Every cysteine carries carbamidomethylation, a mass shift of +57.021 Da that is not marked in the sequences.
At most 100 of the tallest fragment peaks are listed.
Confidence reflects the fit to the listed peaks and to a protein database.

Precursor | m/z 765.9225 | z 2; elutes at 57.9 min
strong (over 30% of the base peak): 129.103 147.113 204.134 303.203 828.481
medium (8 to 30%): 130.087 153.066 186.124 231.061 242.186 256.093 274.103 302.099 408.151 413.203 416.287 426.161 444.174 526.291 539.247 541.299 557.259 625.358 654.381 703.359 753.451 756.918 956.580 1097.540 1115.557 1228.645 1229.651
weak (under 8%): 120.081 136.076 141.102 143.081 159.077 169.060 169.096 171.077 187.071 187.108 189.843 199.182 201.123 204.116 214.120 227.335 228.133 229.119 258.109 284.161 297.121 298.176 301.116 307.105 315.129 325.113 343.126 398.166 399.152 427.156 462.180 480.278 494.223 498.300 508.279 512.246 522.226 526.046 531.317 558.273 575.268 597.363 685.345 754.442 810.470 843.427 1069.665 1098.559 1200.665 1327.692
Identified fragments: 147.113 (y1 +K); 204.134 (y2 +G); 303.203 (y3 +V); 416.287 (y4 +L); 531.317 (y5 +D); 828.481 (y8 +PSL); 956.580 (y9 +K); 1069.665 (y10 +L); 187.071 (b2 +EG); 274.103 (b3 +S); 462.180 (b5 +ST); 575.268 (b6 +L); 703.359 (b7 +K); 1115.557 (b11); 1228.645 (b12 +L); 129.103 (y1-H2O); 130.087 (y1-NH3); 186.124 (y2-H2O); 187.108 (y2-NH3); 810.470 (y8-H2O); 169.060 (b2-H2O); 256.093 (b3-H2O); 343.126 (b4-H2O); 444.174 (b5-H2O); 557.259 (b6-H2O); 685.345 (b7-H2O); 1097.540 (b11-H2O); 159.077 (a2); 756.918 (parent-H2O(2+)); 201.123 (int SL); 229.119 (int LD); 242.186 (int LK); 298.176 (int PSL); 413.203 (int PSLD); 526.291 (int PSLDL); 625.358 (int PSLDLV); 1229.651 (b12 isotope)
What it could be:
1. EGSSTLKPSLDLVGK (near certain, 99%)
Mods: none; Formula: C66H115N17O24; Calculated mass: 1529.8301 Da; Precursor mass error: +0.2 ppm; Share of listed intensity explained: 68%; Backbone bonds with an ion: 10 of 14; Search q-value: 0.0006; Neutral mass: 1529.830 Da

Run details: Sample details: organism: Clostridium kluyveri-dominated enrichment culture; material: cell pellet; medium: mineral medium. The digesting enzyme was trypsin. Which instrument and fragmentation? Q Exactive and HCD.